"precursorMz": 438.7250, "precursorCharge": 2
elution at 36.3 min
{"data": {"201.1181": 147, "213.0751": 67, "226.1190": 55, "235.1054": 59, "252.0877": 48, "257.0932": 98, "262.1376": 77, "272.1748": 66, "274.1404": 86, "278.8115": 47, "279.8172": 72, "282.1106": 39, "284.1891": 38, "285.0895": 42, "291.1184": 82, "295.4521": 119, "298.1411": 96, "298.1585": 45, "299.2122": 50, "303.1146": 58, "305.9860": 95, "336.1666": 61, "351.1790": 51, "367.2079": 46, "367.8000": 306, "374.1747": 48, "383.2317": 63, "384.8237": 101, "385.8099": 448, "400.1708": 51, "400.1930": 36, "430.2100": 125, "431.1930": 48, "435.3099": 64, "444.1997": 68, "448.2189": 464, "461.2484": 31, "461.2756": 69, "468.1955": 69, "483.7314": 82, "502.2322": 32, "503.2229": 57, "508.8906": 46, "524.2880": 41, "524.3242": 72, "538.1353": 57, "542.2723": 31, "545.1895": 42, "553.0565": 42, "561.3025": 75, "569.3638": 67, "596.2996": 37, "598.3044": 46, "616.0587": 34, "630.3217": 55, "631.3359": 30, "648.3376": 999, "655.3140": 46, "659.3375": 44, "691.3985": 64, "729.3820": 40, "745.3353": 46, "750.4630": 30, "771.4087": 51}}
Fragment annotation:
262.1376 y2
448.2189 y3
561.3025 y4
648.3376 y5
431.1930 y3-NH3
630.3217 y5-H2O
298.1411 b3-H2O
430.2100 precursor-NH3++
502.2322 internal-SLWD
Possible peptides: {"DLSLWDK": "98%"}
PTMs: none; Theoretical neutral mass: 875.4389 Da; Error: -3.9 ppm; Matched intensity: 34%; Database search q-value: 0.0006; Source protein: ABC transporter ATP-binding protein (CCNA_03483, A0A0H3CCD9); Species: Caulobacter vibrioides; Observed mass: 875.435 Da

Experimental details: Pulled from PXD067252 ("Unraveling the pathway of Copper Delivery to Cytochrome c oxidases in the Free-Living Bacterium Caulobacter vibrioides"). The biological material was derived from Caulobacter vibrioides NA1000. Experimental condition: strain: NA1000; material: whole cells. Cleaved with trypsin. The mass spectrometer used for acquisition was timsTOF Pro.